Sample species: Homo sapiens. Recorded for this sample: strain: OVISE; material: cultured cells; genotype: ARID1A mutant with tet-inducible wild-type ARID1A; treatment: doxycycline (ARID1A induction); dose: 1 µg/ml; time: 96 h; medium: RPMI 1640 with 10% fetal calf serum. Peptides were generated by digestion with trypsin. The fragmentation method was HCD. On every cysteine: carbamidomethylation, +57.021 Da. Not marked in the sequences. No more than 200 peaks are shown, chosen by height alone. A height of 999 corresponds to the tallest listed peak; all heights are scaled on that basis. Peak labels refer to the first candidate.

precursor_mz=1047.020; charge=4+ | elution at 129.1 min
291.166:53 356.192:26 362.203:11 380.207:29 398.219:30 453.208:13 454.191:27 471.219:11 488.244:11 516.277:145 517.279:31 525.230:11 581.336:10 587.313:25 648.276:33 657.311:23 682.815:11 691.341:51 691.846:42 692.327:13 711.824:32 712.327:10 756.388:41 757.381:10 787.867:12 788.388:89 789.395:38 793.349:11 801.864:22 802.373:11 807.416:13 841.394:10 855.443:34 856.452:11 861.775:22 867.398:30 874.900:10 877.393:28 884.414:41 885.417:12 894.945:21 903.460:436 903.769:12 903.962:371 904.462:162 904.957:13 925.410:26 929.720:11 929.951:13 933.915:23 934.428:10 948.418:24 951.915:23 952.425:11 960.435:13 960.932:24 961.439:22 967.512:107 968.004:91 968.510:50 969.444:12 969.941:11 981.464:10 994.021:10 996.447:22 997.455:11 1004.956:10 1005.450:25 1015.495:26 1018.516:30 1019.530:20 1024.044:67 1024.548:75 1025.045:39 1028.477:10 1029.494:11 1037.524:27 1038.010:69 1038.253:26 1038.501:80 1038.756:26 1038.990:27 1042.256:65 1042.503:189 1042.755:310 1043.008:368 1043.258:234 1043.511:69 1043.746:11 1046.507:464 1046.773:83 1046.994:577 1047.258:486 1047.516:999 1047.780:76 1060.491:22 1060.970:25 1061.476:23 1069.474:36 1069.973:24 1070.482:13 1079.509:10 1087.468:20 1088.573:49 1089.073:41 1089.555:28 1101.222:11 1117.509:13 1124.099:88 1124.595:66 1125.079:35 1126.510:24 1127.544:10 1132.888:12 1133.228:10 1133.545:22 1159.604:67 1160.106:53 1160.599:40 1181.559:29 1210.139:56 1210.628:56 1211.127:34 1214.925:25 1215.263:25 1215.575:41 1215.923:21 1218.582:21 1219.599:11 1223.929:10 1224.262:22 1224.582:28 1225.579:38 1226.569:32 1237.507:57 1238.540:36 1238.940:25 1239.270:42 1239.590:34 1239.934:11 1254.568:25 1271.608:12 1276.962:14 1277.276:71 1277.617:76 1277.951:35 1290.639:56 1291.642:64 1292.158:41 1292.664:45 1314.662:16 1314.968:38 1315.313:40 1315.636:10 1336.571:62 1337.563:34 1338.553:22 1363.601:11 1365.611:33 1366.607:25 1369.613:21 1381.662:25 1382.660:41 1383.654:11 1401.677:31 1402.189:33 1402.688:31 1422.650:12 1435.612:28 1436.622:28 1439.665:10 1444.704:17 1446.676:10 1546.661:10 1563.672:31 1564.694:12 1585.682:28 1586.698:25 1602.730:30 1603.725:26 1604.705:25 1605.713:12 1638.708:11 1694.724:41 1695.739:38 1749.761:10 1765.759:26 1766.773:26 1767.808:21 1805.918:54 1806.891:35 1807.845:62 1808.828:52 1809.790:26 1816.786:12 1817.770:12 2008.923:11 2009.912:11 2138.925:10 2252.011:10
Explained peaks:
y3 +SGK 291.166
y4 +A 362.203
y6 +PG 516.277
y7 +A 587.313
y9 +SN 788.388
y13 1225.579
y14 +R 1381.662
y14²⁺ 691.341
y18 1805.918
y18²⁺ 903.460
y19²⁺ +K 967.512
y20²⁺ +L 1024.044
y21²⁺ +E 1088.573
y22²⁺ +A 1124.099
y23²⁺ +A 1159.604
y24²⁺ +T 1210.139
y25²⁺ +Y 1291.642
y27²⁺ +GY 1401.677
y34³⁺ 1214.925
y36³⁺ +DA 1276.962
y37³⁺ +I 1314.662
b3 +QNI 356.192
b4 +D 471.219
b8 884.414
b9 +P 981.464
b11 +CL 1254.568
b12 +Q 1382.660
b13 +G 1439.665
b14 +Y 1602.730
b14²⁺ 801.864
b15 +Y 1765.759
b16²⁺ +T 933.915
b17²⁺ +A 969.444
b18 +A 2008.923
b18²⁺ 1004.956
b19²⁺ +E 1069.474
b30³⁺ 1132.888
y18-NH3²⁺ 894.945
b4-H2O 453.208
b4-NH3 454.191
b5-NH3 525.230
b8-NH3 867.398
b12-NH3 1365.611
b12-H2O²⁺ 682.815
b13-NH3 1422.650
b13-NH3²⁺ 711.824
b14-NH3 1585.682
b14-NH3²⁺ 793.349
b15-NH3²⁺ 874.900
b16-NH3²⁺ 925.410
b17-H2O²⁺ 960.435
b17-NH3²⁺ 960.932
b18-NH3²⁺ 996.447
b19-H2O²⁺ 1060.491
b19-NH3²⁺ 1060.970
b20-NH3²⁺ 1117.509
b21-NH3²⁺ 1181.559
precursor-H2O⁴⁺ 1042.256
precursor-NH3⁴⁺ 1042.503
internal PVLDR 581.336
y6 isotope 517.279
y14²⁺ isotope 691.846
b13-NH3²⁺ isotope 712.327
y9 isotope 789.395
b14²⁺ isotope 802.373
b8 isotope 885.417
y18²⁺ isotope 903.962
y18²⁺ 2nd isotope 904.462
y18²⁺ 3rd isotope 904.957
b17-NH3²⁺ isotope 961.439
b17²⁺ isotope 969.941
b18²⁺ isotope 1005.450
y20²⁺ isotope 1024.548
y20²⁺ 2nd isotope 1025.045
precursor-NH3⁴⁺ isotope 1042.755
precursor-NH3⁴⁺ 2nd isotope 1043.008
precursor-NH3⁴⁺ 3rd isotope 1043.258
b19-NH3²⁺ isotope 1061.476
b19²⁺ isotope 1069.973
b19²⁺ 2nd isotope 1070.482
y21²⁺ isotope 1089.073
y22²⁺ isotope 1124.595
b30³⁺ isotope 1133.228
y23²⁺ isotope 1160.106
y23²⁺ 2nd isotope 1160.599
y34³⁺ isotope 1215.263
b12-NH3 isotope 1366.607
b12 isotope 1383.654
y27²⁺ isotope 1402.189
y27²⁺ 2nd isotope 1402.688
b14-NH3 isotope 1586.698
b14 isotope 1603.725
b15 isotope 1766.773
b18 isotope 2009.912
Best hit: QNIDAGERPCLQGYYTAAELKPVLDRPPQDSNAPGASGK as its M+1 isotope
Conf.: 0.90
Modifications: only the fixed ones
Theoretical neutral mass: 4183.0393 Da
Intensity explained: 47%
Taxon: Homo sapiens
Order not fixed by the main ion series: Q1-N2, G6-R8, C10-L11, P22-D25, P27-D30, S31-N32, P34-G35, S37-K39